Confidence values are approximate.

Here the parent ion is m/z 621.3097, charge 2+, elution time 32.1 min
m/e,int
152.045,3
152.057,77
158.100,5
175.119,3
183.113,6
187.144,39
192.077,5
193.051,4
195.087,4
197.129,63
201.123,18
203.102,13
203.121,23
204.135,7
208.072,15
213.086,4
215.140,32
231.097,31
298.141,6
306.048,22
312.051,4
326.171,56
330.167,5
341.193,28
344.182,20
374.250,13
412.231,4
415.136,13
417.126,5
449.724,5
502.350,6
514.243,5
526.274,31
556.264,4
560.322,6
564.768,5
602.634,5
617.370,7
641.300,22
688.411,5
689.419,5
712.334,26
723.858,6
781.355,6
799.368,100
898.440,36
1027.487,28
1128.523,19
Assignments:
y9 799.368
b2-H2O 197.129
b3-H2O 326.171
a2 187.144
y10 898.440
b2 215.140
int(TE) 231.097
y6 526.274
y11 1027.487
y3 341.193
y8 712.334
y7 641.300
b3 344.182
y12 1128.523
int(TE-CO) 203.102
y2 204.135
y9-H2O 781.355
y10^2 449.724
y12^2 564.768
y11^2 514.243
int(TEV) 330.167
int(TE-H2O) 213.086
y4 412.231
int(HG) 195.087
Peptide: ITEVSADGGAHGK [99%]
Chemical formula: C51H84N16O20 | Error: +0.1 ppm | Matched intensity: 69% | Bonds covered: 10 of 12 | Protein match: 3-hydroxyacyl-[acyl-carrier-protein] dehydratase FabA (fabA, Q5LKD7) | Species: Ruegeria pomeroyi | Precursor neutral mass: 1240.605 Da

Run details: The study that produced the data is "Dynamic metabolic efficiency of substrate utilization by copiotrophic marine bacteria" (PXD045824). The study's record names Alteromonas macleodii and Ruegeria pomeroyi DSS-3. Sample details: strain: DSS-3; material: cells; medium: glucose + acetate. Digestion protease: trypsin. Acquired on Orbitrap Fusion.